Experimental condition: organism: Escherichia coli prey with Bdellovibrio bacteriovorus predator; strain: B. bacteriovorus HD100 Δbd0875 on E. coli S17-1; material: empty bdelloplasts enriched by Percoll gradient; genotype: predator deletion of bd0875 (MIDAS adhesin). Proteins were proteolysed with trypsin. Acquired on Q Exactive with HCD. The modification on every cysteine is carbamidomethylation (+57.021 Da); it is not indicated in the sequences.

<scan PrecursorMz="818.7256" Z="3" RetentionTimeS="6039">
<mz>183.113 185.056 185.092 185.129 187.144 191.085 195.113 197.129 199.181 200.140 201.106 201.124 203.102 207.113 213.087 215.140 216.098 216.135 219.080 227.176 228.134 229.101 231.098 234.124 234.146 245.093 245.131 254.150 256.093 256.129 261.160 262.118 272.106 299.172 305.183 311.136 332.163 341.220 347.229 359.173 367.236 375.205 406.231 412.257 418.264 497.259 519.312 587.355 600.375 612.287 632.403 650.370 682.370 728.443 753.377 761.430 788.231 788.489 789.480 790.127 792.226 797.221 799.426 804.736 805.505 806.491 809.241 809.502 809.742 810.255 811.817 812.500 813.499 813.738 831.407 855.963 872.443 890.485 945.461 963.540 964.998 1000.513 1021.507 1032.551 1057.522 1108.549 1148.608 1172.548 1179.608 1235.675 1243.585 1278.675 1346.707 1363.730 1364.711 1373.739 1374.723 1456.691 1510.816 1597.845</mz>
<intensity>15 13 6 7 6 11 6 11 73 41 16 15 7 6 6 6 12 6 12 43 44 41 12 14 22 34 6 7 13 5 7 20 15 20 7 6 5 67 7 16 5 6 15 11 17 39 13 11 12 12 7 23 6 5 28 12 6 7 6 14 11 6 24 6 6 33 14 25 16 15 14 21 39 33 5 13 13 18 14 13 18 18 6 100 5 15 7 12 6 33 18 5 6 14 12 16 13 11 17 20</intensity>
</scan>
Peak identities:
y8	890.485
y4	418.264
y4-NH3 2+	201.124
y10	1108.549
y5	519.312
y7	761.430
b2	231.098
a2	203.102
y3	347.229
y6	632.403
y9	1021.507
b2-H2O	213.087
y11	1179.608
Best hit: TEQQASSLEETAASMEELTATVK, probability 90%
Formula: C100H168N26O43S | Monoisotopic mass: 2453.1479 Da | Matched intensity: 8% | Cleavages seen: 10 of 22 | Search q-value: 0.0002 | Precursor neutral mass: 2453.155 Da | Stretches of unproven order: T1-E2, Q3-A12, T21-K23